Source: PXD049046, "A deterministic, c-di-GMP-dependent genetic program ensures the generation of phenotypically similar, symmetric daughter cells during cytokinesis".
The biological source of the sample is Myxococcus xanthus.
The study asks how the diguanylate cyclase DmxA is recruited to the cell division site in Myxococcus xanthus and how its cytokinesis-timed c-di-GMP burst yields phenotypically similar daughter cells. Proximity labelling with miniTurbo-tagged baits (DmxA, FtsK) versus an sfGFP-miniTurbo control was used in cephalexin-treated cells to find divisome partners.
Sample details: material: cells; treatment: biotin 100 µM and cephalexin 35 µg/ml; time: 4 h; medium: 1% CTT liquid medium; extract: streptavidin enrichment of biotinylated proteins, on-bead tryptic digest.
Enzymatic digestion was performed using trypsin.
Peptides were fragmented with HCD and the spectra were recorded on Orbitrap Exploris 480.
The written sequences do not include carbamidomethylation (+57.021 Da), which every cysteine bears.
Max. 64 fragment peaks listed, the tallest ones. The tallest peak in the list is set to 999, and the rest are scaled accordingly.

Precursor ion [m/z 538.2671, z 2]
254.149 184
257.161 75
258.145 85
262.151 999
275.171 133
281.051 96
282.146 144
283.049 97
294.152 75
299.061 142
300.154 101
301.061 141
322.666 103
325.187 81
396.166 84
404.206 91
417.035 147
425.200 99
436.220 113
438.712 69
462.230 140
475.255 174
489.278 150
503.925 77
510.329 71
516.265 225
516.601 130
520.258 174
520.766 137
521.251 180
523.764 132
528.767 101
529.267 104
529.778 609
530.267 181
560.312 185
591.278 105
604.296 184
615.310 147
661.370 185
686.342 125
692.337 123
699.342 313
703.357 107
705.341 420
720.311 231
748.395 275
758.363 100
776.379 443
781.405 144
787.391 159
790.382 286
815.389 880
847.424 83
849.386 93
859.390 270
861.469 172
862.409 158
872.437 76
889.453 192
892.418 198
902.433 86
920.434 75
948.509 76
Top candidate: EGLATEAEQK
Assignment confidence: 0.99
PTMs: none; Formula: C44H74N12O19; Explained intensity: 20%; Bond coverage: 7 of 9; Protein match: Chaperone protein HtpG (htpG, Q1CZI7); Residues: 392-401; Protein's organism: Myxococcus xanthus
Peaks accounted for: 257.161 [y2-H2O]; 258.145 [y2-NH3]; 275.171 [y2]; 282.146 [b3-H2O]; 300.154 [b3]; 404.206 [y3]; 475.255 [y4]; 529.267 [precursor-H2O^2]; 604.296 [y5]; 705.341 [y6]; 758.363 [y7-H2O]; 776.379 [y7]; 872.437 [y8-NH3]; 889.453 [y8]